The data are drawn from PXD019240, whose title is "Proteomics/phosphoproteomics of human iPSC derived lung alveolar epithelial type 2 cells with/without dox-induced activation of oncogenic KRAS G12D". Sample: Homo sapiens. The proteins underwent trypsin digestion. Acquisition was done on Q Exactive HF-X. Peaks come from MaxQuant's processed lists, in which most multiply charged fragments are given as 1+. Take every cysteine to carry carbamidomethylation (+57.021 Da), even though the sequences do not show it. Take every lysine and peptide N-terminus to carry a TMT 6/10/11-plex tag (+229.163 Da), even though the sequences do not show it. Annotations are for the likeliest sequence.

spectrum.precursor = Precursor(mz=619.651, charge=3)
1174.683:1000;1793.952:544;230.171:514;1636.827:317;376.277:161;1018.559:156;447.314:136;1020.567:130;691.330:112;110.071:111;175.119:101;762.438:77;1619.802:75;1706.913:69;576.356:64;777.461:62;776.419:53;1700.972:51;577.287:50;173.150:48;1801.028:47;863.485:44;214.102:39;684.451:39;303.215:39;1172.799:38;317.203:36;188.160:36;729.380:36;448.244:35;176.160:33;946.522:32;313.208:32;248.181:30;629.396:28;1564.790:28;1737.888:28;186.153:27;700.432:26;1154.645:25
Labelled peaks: 175.119 = y1, 777.461 = y4, 317.203 = b1, 448.244 = b2, 577.287 = b3, 691.330 = b4, 629.396 = y3-17, 230.171 = tag ion
Peptide: SMENIM(+15.99)EMNKR (85%)
Modifications: oxidation on M6
Theoretical neutral mass: 1855.9360 Da
Matched intensity: 21%
Backbone bonds with an ion: 6 of 10
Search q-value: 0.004
Protein's organism: Homo sapiens
Residues whose order the peaks leave open: I5-E7, M8-K10